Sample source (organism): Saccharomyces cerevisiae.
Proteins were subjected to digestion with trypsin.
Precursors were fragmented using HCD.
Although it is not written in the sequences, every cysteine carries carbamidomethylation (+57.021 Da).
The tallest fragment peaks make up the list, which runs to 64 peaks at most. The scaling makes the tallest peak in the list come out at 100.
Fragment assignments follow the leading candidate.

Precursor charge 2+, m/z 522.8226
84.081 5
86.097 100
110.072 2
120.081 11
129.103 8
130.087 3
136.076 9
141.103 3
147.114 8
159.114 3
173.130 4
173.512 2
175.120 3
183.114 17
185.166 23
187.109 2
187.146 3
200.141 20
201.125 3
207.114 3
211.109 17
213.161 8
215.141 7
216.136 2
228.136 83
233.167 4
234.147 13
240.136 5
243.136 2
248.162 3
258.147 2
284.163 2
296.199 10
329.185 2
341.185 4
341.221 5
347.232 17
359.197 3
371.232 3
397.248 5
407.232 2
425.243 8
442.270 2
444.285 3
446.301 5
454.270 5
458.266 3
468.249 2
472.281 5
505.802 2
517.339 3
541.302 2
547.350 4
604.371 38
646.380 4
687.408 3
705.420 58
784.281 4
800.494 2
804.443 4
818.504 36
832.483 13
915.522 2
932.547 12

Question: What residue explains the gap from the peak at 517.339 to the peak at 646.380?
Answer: Peak-to-peak difference 129.041; matches glutamate (E), residue mass 129.043.

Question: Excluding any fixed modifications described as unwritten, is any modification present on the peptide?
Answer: Negative.

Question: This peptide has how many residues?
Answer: It contains 10 residues.

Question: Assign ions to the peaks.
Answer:
L/I immonium: 86.097
a2: 185.166
y3: 347.232
y8: 832.483
y1-H2O: 129.103
b2: 213.161
y1: 147.114
K-NH3 immonium: 84.081
y6: 646.380
y1-NH3: 130.087
internal-GIVT: 371.232
y2: 248.162
y5: 517.339

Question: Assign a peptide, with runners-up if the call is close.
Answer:
* LVSVEGIVTK | 0.99